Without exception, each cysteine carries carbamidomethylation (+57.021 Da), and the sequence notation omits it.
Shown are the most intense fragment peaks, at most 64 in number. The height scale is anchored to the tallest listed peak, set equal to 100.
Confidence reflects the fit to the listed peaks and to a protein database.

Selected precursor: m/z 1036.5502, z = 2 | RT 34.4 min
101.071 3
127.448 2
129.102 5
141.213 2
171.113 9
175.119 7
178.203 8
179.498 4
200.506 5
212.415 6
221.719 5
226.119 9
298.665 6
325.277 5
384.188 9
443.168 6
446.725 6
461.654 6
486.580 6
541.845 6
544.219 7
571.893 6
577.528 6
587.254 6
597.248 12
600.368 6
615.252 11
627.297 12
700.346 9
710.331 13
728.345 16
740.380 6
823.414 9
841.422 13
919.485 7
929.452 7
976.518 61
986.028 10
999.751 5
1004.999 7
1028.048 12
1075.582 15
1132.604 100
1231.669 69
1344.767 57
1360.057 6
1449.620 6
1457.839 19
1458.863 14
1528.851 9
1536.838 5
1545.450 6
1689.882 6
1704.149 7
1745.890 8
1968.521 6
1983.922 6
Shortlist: {"TPQGCALLVGVGGSGKQSLSR": "99%"}
PTMs: only the fixed ones
Chemical formula: C86H150N28O29S
Theoretical neutral mass: 2071.0844 Da
Precursor neutral mass: 2071.086 Da
Stretches of unproven order: P2-G4, G13-S20
Peak annotations:
ion	m/z
y1	175.119
y9	919.485
y10	976.518
y11	1075.582
y12	1132.604
y13	1231.669
y14	1344.767
y15	1457.839
y16	1528.851
y20^2	986.028
b4	384.188
b5	544.219
b6	615.252
b7	728.345
b8	841.422
b6-H2O	597.248
b7-H2O	710.331
b8-H2O	823.414
a2	171.113
a7	700.346
precursor-NH3^2	1028.048
internal-PQ	226.119
internal-PQGC	443.168
Imm-Q	101.071

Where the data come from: Sample details: run type: standard. Method used for fragmentation: HCD. Material: synthetic peptides.